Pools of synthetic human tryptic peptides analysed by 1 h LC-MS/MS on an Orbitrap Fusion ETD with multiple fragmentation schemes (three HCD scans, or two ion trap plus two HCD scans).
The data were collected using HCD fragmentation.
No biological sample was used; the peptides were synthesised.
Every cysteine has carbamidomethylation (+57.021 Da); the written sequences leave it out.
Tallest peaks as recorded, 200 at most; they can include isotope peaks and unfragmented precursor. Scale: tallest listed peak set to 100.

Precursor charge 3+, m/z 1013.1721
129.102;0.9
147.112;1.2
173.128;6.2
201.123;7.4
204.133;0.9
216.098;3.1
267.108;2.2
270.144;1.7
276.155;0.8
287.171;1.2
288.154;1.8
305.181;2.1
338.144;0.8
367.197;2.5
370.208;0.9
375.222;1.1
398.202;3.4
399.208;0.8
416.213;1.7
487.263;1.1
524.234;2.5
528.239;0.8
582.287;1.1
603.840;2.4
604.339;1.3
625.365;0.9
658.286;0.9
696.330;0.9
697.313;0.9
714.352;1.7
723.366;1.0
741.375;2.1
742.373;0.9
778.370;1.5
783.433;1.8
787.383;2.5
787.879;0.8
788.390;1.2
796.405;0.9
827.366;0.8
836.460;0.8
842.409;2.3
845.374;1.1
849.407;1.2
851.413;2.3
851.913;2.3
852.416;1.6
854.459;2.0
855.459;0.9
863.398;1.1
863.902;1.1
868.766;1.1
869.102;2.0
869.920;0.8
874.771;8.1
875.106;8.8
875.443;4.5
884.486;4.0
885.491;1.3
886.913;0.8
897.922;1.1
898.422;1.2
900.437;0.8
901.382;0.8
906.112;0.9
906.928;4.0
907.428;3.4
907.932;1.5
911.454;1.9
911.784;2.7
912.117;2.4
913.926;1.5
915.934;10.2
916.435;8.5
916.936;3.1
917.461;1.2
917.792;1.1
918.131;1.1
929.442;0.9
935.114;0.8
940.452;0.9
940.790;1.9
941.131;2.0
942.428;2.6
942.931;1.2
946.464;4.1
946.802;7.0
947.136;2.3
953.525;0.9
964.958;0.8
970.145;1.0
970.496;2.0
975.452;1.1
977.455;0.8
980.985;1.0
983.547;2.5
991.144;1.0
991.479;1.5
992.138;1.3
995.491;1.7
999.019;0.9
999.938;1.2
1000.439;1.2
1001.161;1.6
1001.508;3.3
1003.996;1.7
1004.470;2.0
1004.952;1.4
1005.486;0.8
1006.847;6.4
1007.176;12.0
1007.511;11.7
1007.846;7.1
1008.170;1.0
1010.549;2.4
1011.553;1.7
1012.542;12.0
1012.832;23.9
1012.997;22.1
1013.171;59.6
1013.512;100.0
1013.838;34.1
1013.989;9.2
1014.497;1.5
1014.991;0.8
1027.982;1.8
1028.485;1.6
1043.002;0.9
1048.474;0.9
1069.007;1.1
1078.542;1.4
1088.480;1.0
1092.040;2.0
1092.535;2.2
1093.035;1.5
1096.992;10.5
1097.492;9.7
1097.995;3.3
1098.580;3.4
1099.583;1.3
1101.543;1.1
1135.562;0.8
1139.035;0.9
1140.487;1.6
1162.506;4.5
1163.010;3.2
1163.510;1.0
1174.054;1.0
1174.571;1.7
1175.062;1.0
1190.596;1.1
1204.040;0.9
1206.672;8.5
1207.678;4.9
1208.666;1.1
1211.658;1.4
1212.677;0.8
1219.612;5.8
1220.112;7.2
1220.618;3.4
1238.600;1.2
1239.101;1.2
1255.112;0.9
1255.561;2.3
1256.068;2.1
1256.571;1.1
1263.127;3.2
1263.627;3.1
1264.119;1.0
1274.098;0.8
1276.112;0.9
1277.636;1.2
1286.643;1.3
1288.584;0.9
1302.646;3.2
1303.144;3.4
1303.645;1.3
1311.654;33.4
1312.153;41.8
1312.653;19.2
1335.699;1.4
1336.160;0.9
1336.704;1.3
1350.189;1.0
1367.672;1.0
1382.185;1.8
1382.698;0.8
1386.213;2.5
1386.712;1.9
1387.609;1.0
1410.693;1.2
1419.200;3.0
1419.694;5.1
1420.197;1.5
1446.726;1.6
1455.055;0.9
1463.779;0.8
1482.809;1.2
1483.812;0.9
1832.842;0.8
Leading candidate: SISQPSPANTDRGEDGLTLDVTGTHLVEK
Match probability: 0.99
Modified residues: none | Chemical formula: C127H209N37O49 | Theoretical neutral mass: 3036.5000 Da | Error: -1.8 ppm | Share of listed intensity explained: 53% | Backbone bonds with an ion: 19 of 28 | Precursor neutral mass: 3036.494 Da | Residues the ladder does not order: S1-I2, P7-A8, T10-D11, R12-D15, G16-L17, G23-T24, H25-L26
Ions assigned: 129.102: y1-18, 147.112: y1, 173.128: a2, 201.123: b2, 270.144: b3-18, 276.155: y2, 288.154: b3, 375.222: y3, 398.202: b4-18, 399.208: b4-18 isotope, 416.213: b4, 582.287: b6-18, 625.365: y5, 783.433: y7, 863.398: b17^2+, 863.902: b17^2+ isotope, 884.486: y8, 885.491: y8 isotope, 913.926: b18^2+, 917.461: y26^3+, 917.792: y26^3+ isotope, 918.131: y26^3+ 2nd isotope, 946.464: y27^3+, 946.802: y27^3+ isotope, 947.136: y27^3+ 2nd isotope, 970.496: y18^2+, 983.547: y9, 1013.171: precursor^3+, 1013.512: precursor^3+ isotope, 1013.838: precursor^3+ 2nd isotope, 1027.982: b20^2+, 1028.485: b20^2+ isotope, 1069.007: b21-17^2+, 1078.542: y20^2+, 1098.580: y10, 1099.583: y10 isotope, 1135.562: y21^2+, 1211.658: y11, 1219.612: y23^2+, 1220.112: y23^2+ isotope, 1220.618: y23^2+ 2nd isotope, 1263.127: y24^2+, 1263.627: y24^2+ isotope, 1264.119: y24^2+ 2nd isotope, 1302.646: y25-18^2+, 1303.144: y25-18^2+ isotope, 1303.645: y25-18^2+ 2nd isotope, 1311.654: y25^2+, 1312.153: y25^2+ isotope, 1312.653: y25^2+ 2nd isotope, 1410.693: y27-17^2+, 1419.200: y27^2+, 1419.694: y27^2+ isotope, 1420.197: y27^2+ 2nd isotope, 1482.809: y14, 1483.812: y14 isotope